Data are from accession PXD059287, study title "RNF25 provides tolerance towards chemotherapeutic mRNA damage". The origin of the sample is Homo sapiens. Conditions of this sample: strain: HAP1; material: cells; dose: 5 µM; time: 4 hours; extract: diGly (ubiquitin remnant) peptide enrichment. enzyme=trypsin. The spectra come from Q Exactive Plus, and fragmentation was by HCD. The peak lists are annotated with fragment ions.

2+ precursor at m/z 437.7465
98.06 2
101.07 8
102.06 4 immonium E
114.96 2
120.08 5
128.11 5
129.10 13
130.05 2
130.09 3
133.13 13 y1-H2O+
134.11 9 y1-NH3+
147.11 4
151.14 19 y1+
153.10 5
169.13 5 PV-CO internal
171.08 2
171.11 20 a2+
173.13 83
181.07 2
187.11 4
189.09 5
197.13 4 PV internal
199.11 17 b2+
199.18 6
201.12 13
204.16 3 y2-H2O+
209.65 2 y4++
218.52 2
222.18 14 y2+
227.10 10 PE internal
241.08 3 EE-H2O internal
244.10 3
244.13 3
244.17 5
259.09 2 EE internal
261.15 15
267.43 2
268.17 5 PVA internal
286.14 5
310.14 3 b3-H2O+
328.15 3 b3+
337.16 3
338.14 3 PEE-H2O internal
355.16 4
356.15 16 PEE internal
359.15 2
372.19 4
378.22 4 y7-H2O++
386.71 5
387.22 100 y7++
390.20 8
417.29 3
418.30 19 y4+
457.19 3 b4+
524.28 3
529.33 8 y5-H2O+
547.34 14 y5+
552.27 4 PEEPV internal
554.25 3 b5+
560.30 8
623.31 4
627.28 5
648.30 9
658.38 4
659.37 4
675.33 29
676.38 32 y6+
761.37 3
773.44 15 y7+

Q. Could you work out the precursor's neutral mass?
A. Taking the proton mass 1.00728 off the m/z and then multiplying by 2 gives 873.478 Da.

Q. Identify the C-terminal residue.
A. Lysine, symbol K.

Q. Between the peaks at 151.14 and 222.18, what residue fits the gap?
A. Peak-to-peak difference 71.04; matches alanine (A), residue mass 71.04.

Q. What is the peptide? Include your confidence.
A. TPEEPVAK(+4) - very strong

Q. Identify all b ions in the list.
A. b2, b3, b4 and b5.

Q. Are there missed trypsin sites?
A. No, none.

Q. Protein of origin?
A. Zinc finger protein 512B (ZNF512B, Q96KM6), residues 852 to 859.

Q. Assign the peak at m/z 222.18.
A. The peak at m/z 222.18 is assigned to y2+, which represents the last 2 residues (AK), charge 1+.